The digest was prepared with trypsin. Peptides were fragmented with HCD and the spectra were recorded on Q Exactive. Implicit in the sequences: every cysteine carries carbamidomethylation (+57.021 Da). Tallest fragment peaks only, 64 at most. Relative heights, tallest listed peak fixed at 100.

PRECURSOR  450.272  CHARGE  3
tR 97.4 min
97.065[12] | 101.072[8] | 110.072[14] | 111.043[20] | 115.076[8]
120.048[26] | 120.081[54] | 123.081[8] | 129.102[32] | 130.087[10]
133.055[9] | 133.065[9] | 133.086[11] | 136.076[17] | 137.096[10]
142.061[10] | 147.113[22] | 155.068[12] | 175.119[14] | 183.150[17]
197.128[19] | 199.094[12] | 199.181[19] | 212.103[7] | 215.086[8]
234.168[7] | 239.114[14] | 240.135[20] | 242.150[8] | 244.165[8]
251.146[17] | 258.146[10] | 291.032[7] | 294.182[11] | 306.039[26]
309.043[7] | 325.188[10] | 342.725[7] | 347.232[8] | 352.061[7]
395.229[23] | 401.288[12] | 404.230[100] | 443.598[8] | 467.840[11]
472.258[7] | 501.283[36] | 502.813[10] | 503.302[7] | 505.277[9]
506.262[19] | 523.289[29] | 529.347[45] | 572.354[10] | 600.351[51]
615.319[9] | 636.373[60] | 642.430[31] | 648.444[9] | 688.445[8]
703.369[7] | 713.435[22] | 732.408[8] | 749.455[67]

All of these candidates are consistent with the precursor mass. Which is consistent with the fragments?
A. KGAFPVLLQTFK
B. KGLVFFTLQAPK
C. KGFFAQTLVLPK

It is A, KGAFPVLLQTFK. The b and y ion matches total 11 for A, 2 for B and 2 for C.

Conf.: very high
Peak labels:
  404.230 b(4)
  749.455 y(6)
  636.373 y(5)
  120.081 F immonium
  600.351 b(6)
  501.283 b(5)
  129.102 y(1)-H2O
  523.289 y(4)
  395.229 y(3)
  713.435 b(7)
  147.113 y(1)
  240.135 b(3)-NH3
  506.262 y(4)-NH3
  197.128 PV internal
  251.146 b(5) 2+
  294.182 y(2)
  572.354 a(6)
  130.087 y(1)-NH3
  505.277 y(4)-H2O
  101.072 Q immonium
  242.150 LQ internal